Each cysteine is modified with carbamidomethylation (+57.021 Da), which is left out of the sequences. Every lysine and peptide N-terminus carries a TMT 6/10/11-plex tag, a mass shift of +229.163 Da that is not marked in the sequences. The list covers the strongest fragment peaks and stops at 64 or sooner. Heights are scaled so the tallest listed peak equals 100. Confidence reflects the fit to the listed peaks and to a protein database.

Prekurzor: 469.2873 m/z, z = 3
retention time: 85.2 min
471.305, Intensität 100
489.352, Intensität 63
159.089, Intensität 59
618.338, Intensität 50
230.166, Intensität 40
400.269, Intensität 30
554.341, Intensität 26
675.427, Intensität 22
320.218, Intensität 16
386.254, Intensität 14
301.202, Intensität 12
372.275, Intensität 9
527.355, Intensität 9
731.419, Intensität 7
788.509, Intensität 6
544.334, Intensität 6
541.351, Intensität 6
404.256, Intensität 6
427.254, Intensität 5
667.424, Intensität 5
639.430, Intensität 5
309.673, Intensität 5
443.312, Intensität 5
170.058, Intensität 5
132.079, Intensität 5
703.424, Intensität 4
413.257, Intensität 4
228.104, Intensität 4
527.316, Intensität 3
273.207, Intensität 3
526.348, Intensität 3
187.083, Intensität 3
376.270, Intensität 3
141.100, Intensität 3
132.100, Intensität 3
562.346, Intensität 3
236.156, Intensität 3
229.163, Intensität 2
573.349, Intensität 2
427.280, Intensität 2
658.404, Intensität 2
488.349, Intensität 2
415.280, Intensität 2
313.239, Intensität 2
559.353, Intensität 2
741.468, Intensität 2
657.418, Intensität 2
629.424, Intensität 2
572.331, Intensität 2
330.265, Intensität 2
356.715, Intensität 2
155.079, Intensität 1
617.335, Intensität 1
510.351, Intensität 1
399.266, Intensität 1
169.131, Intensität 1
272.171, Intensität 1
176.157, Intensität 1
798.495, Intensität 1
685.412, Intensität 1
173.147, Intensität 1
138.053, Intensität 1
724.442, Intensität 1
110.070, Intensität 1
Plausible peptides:
  AVAM(ox)LWKL 99%
Monoisotopic mass: 1404.8569 Da; Mass error: -11.9 ppm; Intensity explained: 76%; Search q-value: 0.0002; Order not fixed by the main ion series: none
Assignments: [(132.100, "y1"), (159.089, "imm W"), (230.166, "intact tag"), (273.207, "a1"), (301.202, "b1"), (372.275, "a2"), (400.269, "b2"), (443.312, "a3"), (471.305, "b3"), (489.352, "y2"), (544.334, "internal WK"), (554.341, "b4-CH4SO"), (618.338, "b4"), (657.418, "y3-H2O"), (658.404, "y3-NH3"), (667.424, "b5-CH4SO"), (675.427, "y3"), (703.424, "precursor^2"), (731.419, "b5"), (788.509, "y4")]

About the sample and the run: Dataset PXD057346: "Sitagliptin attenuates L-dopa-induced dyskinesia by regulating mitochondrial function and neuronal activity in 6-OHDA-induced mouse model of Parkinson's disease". The sample originates from Mus musculus. Recorded for this sample: run type: fraction series; material: striatum; mixed conditions: vehicle + L-dopa and sitagliptin + L-dopa; fraction: fraction 07. Proteins were digested with trypsin. Spectra were recorded on Orbitrap Exploris 240 using HCD fragmentation.